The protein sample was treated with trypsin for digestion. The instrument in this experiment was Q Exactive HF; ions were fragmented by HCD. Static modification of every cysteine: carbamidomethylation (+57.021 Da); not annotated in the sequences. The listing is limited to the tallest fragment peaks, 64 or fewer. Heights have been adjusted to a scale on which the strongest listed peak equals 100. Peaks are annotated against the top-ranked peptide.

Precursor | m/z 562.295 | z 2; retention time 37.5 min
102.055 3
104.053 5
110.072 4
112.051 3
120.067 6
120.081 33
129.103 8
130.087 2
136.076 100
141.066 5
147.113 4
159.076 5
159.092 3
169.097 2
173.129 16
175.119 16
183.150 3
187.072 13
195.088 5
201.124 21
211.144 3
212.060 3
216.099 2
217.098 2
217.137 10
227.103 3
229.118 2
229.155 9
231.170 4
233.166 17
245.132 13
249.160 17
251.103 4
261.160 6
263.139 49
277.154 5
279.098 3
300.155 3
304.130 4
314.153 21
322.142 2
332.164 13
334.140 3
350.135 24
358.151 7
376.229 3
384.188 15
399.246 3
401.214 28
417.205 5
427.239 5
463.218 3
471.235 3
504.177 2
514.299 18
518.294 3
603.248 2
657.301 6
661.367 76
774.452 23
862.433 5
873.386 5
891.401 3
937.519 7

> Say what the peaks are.
y1 +R at 175.119, y3 +PE at 401.214, y4 +I at 514.299, y5 +F at 661.367, y6 +I at 774.452, y7 +Y at 937.519, b2 +AD at 187.072, b3 +Y at 350.135, b4 +I at 463.218, y3-NH3 at 384.188, a2 at 159.076, a3 at 322.142, internal IP-CO at 183.150, internal IP at 211.144, internal PE at 227.103, internal IF-CO at 233.166, internal YI-CO at 249.160, internal DY-CO at 251.103, internal IF at 261.160, internal YI at 277.154, internal DY at 279.098, immonium E at 102.055, immonium F at 120.081, immonium Y at 136.076

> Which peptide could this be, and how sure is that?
{"ADYIFIPER": 0.99}